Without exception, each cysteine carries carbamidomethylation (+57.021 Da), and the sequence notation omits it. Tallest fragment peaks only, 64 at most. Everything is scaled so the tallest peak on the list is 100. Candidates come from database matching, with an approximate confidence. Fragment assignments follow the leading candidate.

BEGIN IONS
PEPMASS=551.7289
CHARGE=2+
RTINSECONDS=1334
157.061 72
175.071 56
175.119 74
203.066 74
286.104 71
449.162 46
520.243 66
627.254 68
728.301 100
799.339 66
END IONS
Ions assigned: 175.119 = y1 +R, 627.254 = y4 +CYE, 728.301 = y5 +T, 799.339 = y6 +A, 203.066 = b2 +SD, 286.104 = b3-H2O, 175.071 = a2
Putative peptide: SDTATCYER
Probability: 99%
Modified residues: only the fixed ones | Formula: C43H67N13O19S | Theoretical neutral mass: 1101.4397 Da | Share of listed intensity explained: 74% | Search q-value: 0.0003 | Neutral mass: 1101.443 Da | Peptide ends: one end was not made by the enzyme | Order not shown by the fragments: S1-D2, C6-E8

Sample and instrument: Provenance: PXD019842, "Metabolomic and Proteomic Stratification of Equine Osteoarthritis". The sample is from Equus caballus. Synovial fluid from horses with varying osteoarthritis severity was analysed by label-free proteomics, both native and after ProteoMiner depletion. The study aims to find protein markers that stratify osteoarthritis severity. The sample: material: synovial fluid; extract: ProteoMiner depleted. The proteins were cleaved with trypsin. Instrument for these spectra: Q Exactive.